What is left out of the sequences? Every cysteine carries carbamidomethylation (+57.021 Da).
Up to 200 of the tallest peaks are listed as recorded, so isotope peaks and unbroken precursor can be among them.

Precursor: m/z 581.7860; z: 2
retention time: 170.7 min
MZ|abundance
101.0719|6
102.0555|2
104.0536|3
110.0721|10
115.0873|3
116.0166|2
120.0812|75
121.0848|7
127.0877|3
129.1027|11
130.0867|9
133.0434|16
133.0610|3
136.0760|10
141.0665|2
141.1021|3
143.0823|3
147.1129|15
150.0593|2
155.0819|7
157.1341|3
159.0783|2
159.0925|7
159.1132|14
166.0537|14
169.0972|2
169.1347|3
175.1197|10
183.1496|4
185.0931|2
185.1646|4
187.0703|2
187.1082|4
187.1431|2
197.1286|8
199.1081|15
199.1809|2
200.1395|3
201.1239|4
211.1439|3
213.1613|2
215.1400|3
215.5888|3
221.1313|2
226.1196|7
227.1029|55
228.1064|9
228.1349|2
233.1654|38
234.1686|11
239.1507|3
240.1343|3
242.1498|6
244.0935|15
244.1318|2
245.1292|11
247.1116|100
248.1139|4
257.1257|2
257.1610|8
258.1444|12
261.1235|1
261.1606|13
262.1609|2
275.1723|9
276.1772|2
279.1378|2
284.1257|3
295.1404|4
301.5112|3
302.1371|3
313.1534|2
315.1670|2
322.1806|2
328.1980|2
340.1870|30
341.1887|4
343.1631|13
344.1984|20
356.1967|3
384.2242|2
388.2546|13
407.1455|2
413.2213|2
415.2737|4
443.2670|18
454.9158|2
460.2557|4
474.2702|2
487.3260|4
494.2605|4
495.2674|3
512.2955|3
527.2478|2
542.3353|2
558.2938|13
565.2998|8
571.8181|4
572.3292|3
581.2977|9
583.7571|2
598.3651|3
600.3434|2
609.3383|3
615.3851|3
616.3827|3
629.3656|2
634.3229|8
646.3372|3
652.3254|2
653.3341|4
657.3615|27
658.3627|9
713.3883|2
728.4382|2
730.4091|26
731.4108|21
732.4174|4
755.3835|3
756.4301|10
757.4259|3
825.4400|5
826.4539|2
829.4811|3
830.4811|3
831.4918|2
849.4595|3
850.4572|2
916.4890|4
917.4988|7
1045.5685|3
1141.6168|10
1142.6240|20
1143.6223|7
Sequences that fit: {"VPFVVDVCPM": "99%"}
Modifications: only the fixed ones; Elemental formula: C53H83N11O14S2; Calculated monoisotopic mass: 1161.5562 Da; Precursor mass error: +1.0 ppm; Share of listed intensity explained: 31%; Bonds covered: 8 of 9; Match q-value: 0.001; Order not fixed by the main ion series: V1-P2
Fragment assignments: y1 = 150.0593; y2 = 247.1116; y3 = 407.1455; b2 = 197.1286; b3 = 344.1984; b4 = 443.2670; b5 = 542.3353; b6 = 657.3615; b7 = 756.4301; a2 = 169.1347; a4 = 415.2737; a6 = 629.3656; a7 = 728.4382; internal PFVVD = 558.2938; imm M = 104.0536; imm F = 120.0812; imm C(cam) = 133.0434; imm F isotope = 121.0848; y2 isotope = 248.1139; b6 isotope = 658.3627

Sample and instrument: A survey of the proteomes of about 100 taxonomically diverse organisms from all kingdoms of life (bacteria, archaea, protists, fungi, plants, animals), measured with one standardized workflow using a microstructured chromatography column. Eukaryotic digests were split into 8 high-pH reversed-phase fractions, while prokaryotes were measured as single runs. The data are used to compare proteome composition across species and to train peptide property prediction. Proteins were proteolysed with trypsin. The instrument was Q Exactive, and the fragmentation method was HCD.